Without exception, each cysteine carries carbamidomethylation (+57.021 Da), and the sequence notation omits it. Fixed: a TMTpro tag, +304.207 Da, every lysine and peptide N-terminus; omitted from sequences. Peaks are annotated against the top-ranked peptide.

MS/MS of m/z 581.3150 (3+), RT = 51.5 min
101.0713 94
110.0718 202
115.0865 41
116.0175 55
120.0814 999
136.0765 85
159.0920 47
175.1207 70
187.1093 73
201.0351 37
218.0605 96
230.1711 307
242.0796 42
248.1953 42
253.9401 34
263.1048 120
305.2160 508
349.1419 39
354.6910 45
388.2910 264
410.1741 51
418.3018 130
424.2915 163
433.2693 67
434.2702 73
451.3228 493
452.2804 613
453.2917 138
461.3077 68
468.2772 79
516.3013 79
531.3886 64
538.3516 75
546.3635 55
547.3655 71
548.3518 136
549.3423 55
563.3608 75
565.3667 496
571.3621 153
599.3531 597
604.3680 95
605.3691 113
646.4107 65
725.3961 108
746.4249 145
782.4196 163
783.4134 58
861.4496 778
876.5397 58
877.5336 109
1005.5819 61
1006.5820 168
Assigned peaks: 451.3228 [y1 +K]; 565.3667 [y2 +N]; 725.3961 [y3 +C]; 782.4196 [y4 +G]; 452.2804 [b1 +F]; 599.3531 [b2 +F]; 746.4249 [b3 +F]; 861.4496 [b4 +D]; 354.6910 [y3-NH3++]; 424.2915 [a1]; 571.3621 [a2]; 218.0605 [int. GC]; 263.1048 [int. FD]; 410.1741 [int. FFD]; 120.0814 [immonium F]; 305.2160 [whole tag]
Suggested sequence: FFFDVGCNK
P(correct): 99%
Modified residues: only the fixed ones
Cleavages seen: 8 of 8
Species: Mus musculus
Order not fixed by the main ion series: none

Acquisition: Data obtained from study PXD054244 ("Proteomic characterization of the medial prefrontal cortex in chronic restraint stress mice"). Sample from Mus musculus. Sample conditions: material: medial prefrontal cortex. Digestion of the proteins employed trypsin. Which instrument? Orbitrap Fusion Lumos.